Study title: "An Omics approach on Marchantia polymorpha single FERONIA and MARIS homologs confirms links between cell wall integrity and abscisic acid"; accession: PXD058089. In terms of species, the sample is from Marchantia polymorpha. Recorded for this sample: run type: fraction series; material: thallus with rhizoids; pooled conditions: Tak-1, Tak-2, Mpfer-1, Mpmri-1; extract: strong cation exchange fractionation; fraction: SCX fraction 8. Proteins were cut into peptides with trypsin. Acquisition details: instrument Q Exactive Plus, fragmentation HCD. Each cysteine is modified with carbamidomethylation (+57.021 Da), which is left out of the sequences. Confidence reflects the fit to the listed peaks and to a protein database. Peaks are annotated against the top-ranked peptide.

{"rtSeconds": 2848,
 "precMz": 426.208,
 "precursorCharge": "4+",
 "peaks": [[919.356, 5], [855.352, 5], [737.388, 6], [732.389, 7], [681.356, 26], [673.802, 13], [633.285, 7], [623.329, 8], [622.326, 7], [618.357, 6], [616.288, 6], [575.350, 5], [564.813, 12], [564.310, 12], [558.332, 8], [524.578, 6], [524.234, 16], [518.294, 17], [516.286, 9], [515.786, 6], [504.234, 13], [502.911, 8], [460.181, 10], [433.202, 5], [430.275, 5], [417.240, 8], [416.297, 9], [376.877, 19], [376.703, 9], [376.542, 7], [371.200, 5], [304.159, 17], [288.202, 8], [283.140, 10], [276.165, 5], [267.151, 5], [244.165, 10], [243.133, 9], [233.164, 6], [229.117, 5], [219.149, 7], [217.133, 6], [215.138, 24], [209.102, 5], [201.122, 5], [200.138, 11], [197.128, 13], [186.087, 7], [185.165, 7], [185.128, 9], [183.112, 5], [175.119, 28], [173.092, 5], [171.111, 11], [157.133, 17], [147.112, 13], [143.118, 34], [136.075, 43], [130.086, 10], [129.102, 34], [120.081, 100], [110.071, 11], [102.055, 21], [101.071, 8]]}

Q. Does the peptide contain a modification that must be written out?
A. Yes, it carries oxidation on M12.

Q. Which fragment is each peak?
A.
ion	m/z
y1	175.119
y2	304.159
y7	919.356
y7^2	460.181
y10^2	616.288
y11^2	673.802
b2	243.133
y7-CH4SO	855.352
a2	215.138
imm. E	102.055
imm. H	110.071

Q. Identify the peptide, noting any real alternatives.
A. LELDAIKHESDM[Oxidation]ER
Confidence in the match: 0.99

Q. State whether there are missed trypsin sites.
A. Yes: after K7 (1 in all).

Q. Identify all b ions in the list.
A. b2.